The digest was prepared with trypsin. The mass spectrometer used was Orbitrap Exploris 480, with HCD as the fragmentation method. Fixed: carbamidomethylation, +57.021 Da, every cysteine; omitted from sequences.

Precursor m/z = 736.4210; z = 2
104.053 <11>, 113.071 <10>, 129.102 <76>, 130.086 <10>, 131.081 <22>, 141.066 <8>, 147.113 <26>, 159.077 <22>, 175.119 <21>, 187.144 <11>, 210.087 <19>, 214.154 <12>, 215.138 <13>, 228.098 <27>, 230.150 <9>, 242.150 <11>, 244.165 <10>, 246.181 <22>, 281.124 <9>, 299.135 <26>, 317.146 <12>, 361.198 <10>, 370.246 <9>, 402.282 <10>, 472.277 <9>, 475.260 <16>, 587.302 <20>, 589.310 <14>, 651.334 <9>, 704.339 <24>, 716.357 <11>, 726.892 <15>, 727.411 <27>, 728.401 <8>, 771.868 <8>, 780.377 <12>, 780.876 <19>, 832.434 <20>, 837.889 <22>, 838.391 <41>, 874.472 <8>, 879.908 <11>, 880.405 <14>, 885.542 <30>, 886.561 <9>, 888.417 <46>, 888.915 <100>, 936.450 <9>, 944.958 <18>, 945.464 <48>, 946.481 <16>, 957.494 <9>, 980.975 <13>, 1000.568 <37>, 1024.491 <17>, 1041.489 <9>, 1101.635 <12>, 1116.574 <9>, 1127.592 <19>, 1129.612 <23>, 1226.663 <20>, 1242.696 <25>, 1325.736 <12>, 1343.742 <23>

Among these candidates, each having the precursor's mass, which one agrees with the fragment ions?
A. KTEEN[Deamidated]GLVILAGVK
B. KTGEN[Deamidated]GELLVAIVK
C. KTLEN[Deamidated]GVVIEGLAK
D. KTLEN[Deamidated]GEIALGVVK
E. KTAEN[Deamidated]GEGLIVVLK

Pick D, KTLEN[Deamidated]GEIALGVVK. b and y ions matched to peaks: 7 for A, 7 for B, 10 for C, 14 for D and 5 for E.

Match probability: 99%
Ions assigned:
| m/z | ion |
|---|---|
| 129.102 | y1-H2O |
| 1000.568 | y10 |
| 885.542 | y9 |
| 727.411 | p-H2O^2+ |
| 147.113 | y1 |
| 1242.696 | y12 |
| 1343.742 | y13 |
| 1129.612 | y11 |
| 246.181 | y2 |
| 1226.663 | b12 |
| 587.302 | b5 |
| 1127.592 | b11 |
| 1325.736 | b13 |
| 242.150 | internal-ALG |
| 130.086 | y1-NH3 |
| 472.277 | b4 |
| 230.150 | b2 |
| 957.494 | b9 |